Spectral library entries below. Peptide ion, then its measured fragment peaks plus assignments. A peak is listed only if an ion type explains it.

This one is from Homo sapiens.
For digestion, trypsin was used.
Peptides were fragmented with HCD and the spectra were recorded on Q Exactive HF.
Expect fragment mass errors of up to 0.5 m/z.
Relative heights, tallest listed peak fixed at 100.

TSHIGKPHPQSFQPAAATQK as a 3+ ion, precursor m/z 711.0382
147.13 / 27 y1
308.10 / 43 b3-H2O
326.20 / 100 b3
376.28 / 33 y3
439.22 / 28 b4
518.31 / 31 y5
542.37 / 33 b10(2+)
637.09 / 45 y12(2+)
659.50 / 21 b12(2+)
686.45 / 68 y7
723.39 / 34 b13(2+)
858.56 / 37 b8
1048.71 / 24 y10
1273.53 / 37 y12
1274.64 / 34 y12 13C
Match confidence: 0.99

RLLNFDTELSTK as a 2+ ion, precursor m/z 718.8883
129.13 / 36 a1
147.11 / 41 y1
230.13 / 13 y2-H2O
242.14 / 12 a2
248.23 / 24 y2
317.20 / 6 y3-H2O
335.17 / 29 y3
383.27 / 10 b3
448.22 / 11 y4
497.33 / 14 b4
577.42 / 7 y5
644.36 / 9 b5
678.42 / 9 y6
742.39 / 10 b6-NH3
759.39 / 54 b6
760.45 / 8 b6 13C
842.37 / 13 b7-H2O
860.40 / 21 b7
961.47 / 22 a8
972.44 / 9 b8-NH3
989.52 / 100 b8
990.53 / 9 b8 13C
1074.57 / 21 a9
1102.58 / 21 b9
1103.63 / 6 b9 13C
1161.64 / 15 a10
1171.58 / 14 b10-H2O
1189.67 / 17 b10
1290.71 / 5 b11
Match confidence: 0.99

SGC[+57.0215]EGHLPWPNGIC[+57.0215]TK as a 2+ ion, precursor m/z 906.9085
147.15 / 26 y1
230.12 / 13 y2-H2O
248.21 / 19 y2
408.19 / 76 y3
409.38 / 18 y3 13C
600.21 / 92 a6
628.21 / 100 b6
629.22 / 29 b6 13C
713.31 / 56 a7
741.27 / 58 b7
742.41 / 27 b7 13C
772.39 / 17 y7-NH3
789.41 / 87 y7
790.39 / 47 y7 13C
897.99 / 14 precursor-H2O(2+)
975.41 / 19 y8
1072.49 / 48 y9
1073.61 / 26 y9 13C
Match confidence: 0.99

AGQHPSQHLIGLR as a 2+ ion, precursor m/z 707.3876
129.18 / 5 b2
175.16 / 7 y1
257.13 / 3 b3
345.22 / 11 y3
366.19 / 25 a4
394.23 / 13 b4
458.31 / 7 y4
459.27 / 2 y4 13C
510.88 / 14 y9(2+)
570.47 / 13 y10-H2O(2+)
571.39 / 7 y5
643.29 / 18 y11(2+)
688.40 / 2 b7-H2O
689.36 / 5 b7-NH3
819.59 / 3 y7-NH3
836.52 / 5 y7
905.51 / 2 y8-H2O
906.56 / 2 y8-NH3
923.60 / 12 y8
924.56 / 2 y8 13C
956.62 / 2 b9
1002.65 / 4 y9-H2O
1020.61 / 100 y9
1021.55 / 38 y9 13C
1157.69 / 8 y10
1158.66 / 4 y10 13C
Match confidence: 0.99